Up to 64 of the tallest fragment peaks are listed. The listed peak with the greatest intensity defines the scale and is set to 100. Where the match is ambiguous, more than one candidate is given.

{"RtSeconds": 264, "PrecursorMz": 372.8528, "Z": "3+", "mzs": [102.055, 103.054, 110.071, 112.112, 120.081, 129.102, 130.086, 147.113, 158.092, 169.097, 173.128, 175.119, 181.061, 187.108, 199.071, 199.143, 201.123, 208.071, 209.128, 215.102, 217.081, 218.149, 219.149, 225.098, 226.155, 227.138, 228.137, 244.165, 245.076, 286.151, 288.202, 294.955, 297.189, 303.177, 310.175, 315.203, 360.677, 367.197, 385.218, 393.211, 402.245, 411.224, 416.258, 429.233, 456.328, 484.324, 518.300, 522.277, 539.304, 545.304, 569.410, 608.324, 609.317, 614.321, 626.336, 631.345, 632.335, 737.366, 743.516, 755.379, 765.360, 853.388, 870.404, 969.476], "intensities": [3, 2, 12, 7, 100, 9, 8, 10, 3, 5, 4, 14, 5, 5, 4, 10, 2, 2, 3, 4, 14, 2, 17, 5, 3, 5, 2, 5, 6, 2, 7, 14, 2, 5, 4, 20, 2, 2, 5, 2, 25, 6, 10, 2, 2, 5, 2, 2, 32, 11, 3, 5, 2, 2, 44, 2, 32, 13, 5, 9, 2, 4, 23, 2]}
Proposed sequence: FVDESHNLR (0.99)
Mods: none
Molecular formula: C48H73N15O16
Theoretical neutral mass: 1115.5360 Da
Share of listed intensity explained: 61%
Cleavages seen: 8 of 8
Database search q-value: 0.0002
Precursor neutral mass: 1115.537 Da
Order taken from the database: none
Ion assignments: 120.081 -> imm F, 626.336 -> y5, 539.304 -> y4, 402.245 -> y3, 870.404 -> y7, 219.149 -> a2, 175.119 -> y1, 217.081 -> internal ES, 737.366 -> y6-H2O, 110.071 -> imm H, 755.379 -> y6, 288.202 -> y2, 245.076 -> internal DE, 608.324 -> y5-H2O, 225.098 -> internal SH, 385.218 -> y3-NH3, 187.108 -> internal VD-CO, 215.102 -> internal VD, 199.071 -> internal ES-H2O, 102.055 -> imm E, 158.092 -> y1-NH3, 969.476 -> y8, 522.277 -> y4-NH3

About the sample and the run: Peptides were generated by digestion with trypsin. The spectra were recorded on Orbitrap Fusion Lumos.